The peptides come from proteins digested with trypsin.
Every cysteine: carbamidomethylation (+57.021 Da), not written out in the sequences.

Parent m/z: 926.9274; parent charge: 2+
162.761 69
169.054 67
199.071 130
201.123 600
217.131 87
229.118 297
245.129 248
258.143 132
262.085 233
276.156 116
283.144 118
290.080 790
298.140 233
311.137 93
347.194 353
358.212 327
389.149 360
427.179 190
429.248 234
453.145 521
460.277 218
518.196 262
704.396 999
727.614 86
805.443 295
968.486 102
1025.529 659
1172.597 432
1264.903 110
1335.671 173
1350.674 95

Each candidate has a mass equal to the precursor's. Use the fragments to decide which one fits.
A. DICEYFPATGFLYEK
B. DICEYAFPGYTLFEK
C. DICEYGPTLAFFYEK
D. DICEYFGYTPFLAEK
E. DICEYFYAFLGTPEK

D, i.e. DICEYFGYTPFLAEK.

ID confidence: 99%
Ion assignments: 201.123: a2, 217.131: int. PF-CO, 229.118: b2, 245.129: int. PF, 258.143: y2-H2O, 262.085: int. CE-CO, 276.156: y2, 283.144: int. YF-CO, 290.080: int. CE, 311.137: int. YF, 347.194: y3, 358.212: int. PFL, 389.149: b3, 429.248: int. PFLA, 453.145: int. CEY, 460.277: y4, 518.196: b4, 704.396: y6, 805.443: y7, 1025.529: y9, 1172.597: y10, 1335.671: y11